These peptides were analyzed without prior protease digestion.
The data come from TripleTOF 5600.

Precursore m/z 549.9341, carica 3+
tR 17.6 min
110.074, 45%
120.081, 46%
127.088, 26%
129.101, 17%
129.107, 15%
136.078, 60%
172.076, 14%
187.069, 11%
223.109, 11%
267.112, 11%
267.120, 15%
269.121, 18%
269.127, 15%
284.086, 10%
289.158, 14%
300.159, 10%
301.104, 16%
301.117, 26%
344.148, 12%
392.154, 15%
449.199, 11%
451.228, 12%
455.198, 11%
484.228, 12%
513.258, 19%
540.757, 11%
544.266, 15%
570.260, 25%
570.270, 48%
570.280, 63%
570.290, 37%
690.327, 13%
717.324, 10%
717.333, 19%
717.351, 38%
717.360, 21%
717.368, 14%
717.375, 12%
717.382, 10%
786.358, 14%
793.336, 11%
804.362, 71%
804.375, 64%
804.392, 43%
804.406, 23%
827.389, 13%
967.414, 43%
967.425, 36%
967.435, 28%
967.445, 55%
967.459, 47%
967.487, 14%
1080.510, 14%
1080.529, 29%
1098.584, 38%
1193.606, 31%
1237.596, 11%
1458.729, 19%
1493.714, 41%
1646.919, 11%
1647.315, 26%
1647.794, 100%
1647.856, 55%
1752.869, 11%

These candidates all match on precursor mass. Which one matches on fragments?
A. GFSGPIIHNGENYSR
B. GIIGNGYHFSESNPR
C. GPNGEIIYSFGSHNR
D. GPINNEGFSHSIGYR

Choice C, GPNGEIIYSFGSHNR. Compare the matched b and y ions: 0 for A, 0 for B, 14 for C and 1 for D.

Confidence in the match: 99%
Identified fragments:
  110.074 imm(H)
  120.081 imm(F)
  127.088 a2
  136.078 imm(Y)
  269.127 b3
  289.158 y2
  300.159 internal-GEI
  301.117 internal-NGE
  455.198 b5
  484.228 y8++
  513.258 y4
  540.757 y9++
  544.266 precursor-NH3+++
  570.270 y5
  690.327 y12++
  717.351 y6
  786.358 y7-H2O
  804.375 y7
  827.389 b8-NH3
  967.435 y8
  1080.529 y9
  1193.606 y10
  1493.714 y13
  1647.794 precursor